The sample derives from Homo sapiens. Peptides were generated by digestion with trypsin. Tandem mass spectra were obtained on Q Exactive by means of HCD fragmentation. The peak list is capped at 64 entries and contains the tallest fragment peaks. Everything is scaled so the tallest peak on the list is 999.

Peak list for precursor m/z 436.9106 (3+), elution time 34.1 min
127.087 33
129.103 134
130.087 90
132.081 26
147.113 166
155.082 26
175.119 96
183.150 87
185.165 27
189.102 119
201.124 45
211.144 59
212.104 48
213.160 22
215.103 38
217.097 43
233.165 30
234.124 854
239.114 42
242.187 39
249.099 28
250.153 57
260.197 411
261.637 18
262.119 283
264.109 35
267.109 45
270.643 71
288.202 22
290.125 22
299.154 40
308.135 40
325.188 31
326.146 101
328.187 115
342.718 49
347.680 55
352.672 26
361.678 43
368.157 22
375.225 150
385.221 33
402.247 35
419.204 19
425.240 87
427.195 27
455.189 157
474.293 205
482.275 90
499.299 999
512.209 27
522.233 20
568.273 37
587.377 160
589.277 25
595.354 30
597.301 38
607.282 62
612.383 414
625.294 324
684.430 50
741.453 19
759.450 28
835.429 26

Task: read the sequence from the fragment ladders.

The precursor ion (m/z 436.9106, charge 3+) has a neutral mass of 1307.710 Da.

y ions: C-terminus first, starting mass water plus a proton (19.018):
y1 147.113: +128.095 = K
y2 260.197: +113.084 = L/I
y3 375.225: +115.028 = D
y4 474.293: +99.068 = V
y5 587.377: +113.084 = L/I
y6 684.430: +97.053 = P
y7 741.453: +57.023 = G
MH+ - last y ion: 567.26 = an unresolved gap

b ions: N-terminus first, starting mass one proton (1.007):
b? 326.146: +325.139 = an unresolved gap
b? 455.189: +129.043 = E
b? 568.273: +113.084 = L/I
b? 625.294: +57.021 = G
b? 835.429: +210.135 = a gap consistent with L/I + P

What the steps support is (325.139 Da)ELGPLVDLK; they leave the rest open. Read L as L or I.

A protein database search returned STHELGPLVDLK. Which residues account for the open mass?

STH weighs 325.139, for the gap of 325.139.
The peptide's calculated mass is 1307.709 Da.

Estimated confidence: secure
Peaks accounted for:
- y(1)-H2O, 129.103
- y(1)-NH3, 130.087
- y(1), 147.113
- y(2)-H2O, 242.187
- y(2), 260.197
- b(3)-H2O, 308.135
- b(3), 326.146
- int(LVD), 328.187
- y(6)^2+, 342.718
- b(7)-H2O^2+, 352.672
- b(7)^2+, 361.678
- int(THE), 368.157
- y(3), 375.225
- int(PLVD), 425.240
- a(4), 427.195
- b(4), 455.189
- y(4), 474.293
- b(5), 568.273
- y(5), 587.377
- a(6), 597.301
- b(6)-H2O, 607.282
- b(6), 625.294
- y(6), 684.430
- y(7), 741.453
- b(8), 835.429